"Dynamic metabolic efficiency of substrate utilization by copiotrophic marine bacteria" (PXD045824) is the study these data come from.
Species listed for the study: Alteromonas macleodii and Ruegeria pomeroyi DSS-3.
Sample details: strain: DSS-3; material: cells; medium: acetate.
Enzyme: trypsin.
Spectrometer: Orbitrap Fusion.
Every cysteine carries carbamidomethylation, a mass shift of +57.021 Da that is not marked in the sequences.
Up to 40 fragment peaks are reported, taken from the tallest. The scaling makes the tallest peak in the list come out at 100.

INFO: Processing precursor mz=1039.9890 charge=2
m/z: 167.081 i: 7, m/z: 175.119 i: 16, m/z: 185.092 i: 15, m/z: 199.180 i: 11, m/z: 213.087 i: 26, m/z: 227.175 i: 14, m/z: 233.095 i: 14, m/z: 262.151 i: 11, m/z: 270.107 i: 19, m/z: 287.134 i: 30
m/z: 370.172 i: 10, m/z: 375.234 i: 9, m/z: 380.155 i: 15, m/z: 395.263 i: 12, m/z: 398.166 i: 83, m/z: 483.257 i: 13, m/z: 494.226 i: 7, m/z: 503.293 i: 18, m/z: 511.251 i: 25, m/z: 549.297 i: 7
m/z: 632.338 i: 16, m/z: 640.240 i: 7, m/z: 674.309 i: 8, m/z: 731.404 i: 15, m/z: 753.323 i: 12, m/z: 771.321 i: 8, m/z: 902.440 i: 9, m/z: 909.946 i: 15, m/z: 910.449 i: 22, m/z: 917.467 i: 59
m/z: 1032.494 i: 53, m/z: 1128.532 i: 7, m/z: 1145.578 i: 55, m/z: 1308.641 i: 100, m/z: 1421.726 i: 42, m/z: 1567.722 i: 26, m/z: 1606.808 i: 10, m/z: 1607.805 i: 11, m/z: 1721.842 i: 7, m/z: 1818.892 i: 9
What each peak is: [(175.12, "y1"), (262.15, "y2"), (375.23, "y3"), (503.29, "y4"), (632.34, "y5"), (731.40, "y6"), (917.47, "y8"), (1032.49, "y9"), (1145.58, "y10"), (1308.64, "y11"), (1421.73, "y12"), (1606.81, "y14"), (1721.84, "y15"), (1818.89, "y16"), (909.95, "y16²⁺"), (640.24, "b6-H2O"), (753.32, "b7-H2O"), (233.10, "a2"), (185.09, "PD-CO internal"), (213.09, "PD internal"), (270.11, "PDG internal"), (398.17, "PDGQ internal"), (511.25, "PDGQI internal"), (674.31, "PDGQIY internal"), (910.45, "y16²⁺+i"), (1607.81, "y14+i")]
Best hit: EMPDGQIYLDGEVEQLSR, probability 0.99
Theoretical neutral mass: 2077.9626 Da
Precursor error: +0.4 ppm
Explained intensity: 79%
Organism: Ruegeria pomeroyi
Measured neutral mass: 2077.963 Da